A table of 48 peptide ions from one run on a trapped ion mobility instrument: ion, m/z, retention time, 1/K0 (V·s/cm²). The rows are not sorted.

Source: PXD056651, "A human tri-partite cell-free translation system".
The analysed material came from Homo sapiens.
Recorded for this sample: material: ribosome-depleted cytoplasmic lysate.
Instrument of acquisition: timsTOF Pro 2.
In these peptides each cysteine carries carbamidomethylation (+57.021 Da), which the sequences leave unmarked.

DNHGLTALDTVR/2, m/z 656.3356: 46.7 min, 1/K0 0.941
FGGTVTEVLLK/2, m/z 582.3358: 74.0 min, 1/K0 0.869
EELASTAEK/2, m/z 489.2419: 14.5 min, 1/K0 0.807
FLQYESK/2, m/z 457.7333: 31.7 min, 1/K0 0.810
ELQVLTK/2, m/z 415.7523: 37.5 min, 1/K0 0.770
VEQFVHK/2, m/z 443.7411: 15.1 min, 1/K0 0.761
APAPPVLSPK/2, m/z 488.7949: 44.2 min, 1/K0 0.835
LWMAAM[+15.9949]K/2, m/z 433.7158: 40.3 min, 1/K0 0.762
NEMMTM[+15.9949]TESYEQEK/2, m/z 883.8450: 35.3 min, 1/K0 1.051
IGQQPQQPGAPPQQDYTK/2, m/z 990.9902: 33.5 min, 1/K0 1.128
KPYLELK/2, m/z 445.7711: 31.0 min, 1/K0 0.796
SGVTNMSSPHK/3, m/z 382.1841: 12.1 min, 1/K0 0.681
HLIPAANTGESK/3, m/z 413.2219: 22.3 min, 1/K0 0.765
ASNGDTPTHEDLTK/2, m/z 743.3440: 15.2 min, 1/K0 0.959
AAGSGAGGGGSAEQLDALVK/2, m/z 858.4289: 57.0 min, 1/K0 1.047
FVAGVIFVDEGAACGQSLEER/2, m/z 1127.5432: 89.9 min, 1/K0 1.219
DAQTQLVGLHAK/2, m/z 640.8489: 38.1 min, 1/K0 0.957
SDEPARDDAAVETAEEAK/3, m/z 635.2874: 28.7 min, 1/K0 0.885
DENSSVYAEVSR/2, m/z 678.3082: 38.0 min, 1/K0 0.933
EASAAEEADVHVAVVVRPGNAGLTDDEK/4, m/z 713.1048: 60.2 min, 1/K0 0.975
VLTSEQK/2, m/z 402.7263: 10.1 min, 1/K0 0.752
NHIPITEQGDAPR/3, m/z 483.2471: 27.6 min, 1/K0 0.805
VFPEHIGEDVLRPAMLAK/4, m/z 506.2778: 76.1 min, 1/K0 0.872
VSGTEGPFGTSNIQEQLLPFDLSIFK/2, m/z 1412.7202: 105.2 min, 1/K0 1.382
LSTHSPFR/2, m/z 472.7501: 23.4 min, 1/K0 0.814
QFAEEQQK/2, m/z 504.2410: 12.1 min, 1/K0 0.832
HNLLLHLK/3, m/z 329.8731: 36.0 min, 1/K0 0.680
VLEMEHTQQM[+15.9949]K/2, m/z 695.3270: 17.8 min, 1/K0 0.988
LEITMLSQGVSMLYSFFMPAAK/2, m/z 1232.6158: 106.3 min, 1/K0 1.339
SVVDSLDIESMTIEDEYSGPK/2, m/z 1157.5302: 93.3 min, 1/K0 1.213
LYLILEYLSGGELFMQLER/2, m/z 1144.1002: 105.9 min, 1/K0 1.262
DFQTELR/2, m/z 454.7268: 40.9 min, 1/K0 0.802
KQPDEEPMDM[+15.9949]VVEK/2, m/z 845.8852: 34.8 min, 1/K0 1.029
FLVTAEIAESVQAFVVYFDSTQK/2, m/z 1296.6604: 106.4 min, 1/K0 1.332
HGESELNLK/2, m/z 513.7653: 19.6 min, 1/K0 0.854
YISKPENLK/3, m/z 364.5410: 19.7 min, 1/K0 0.737
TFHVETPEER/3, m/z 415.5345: 31.6 min, 1/K0 0.705
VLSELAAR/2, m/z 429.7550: 35.5 min, 1/K0 0.780
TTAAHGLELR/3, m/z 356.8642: 24.8 min, 1/K0 0.732
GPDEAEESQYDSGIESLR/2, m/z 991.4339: 55.3 min, 1/K0 1.123
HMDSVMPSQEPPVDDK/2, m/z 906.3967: 42.2 min, 1/K0 1.092
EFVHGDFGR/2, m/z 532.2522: 32.6 min, 1/K0 0.862
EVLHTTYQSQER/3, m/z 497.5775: 20.4 min, 1/K0 0.782
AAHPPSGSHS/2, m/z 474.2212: 7.5 min, 1/K0 0.821
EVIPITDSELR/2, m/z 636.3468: 66.3 min, 1/K0 0.954
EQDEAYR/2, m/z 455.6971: 9.9 min, 1/K0 0.787
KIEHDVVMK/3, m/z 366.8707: 13.8 min, 1/K0 0.706
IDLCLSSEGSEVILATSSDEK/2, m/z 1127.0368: 87.7 min, 1/K0 1.229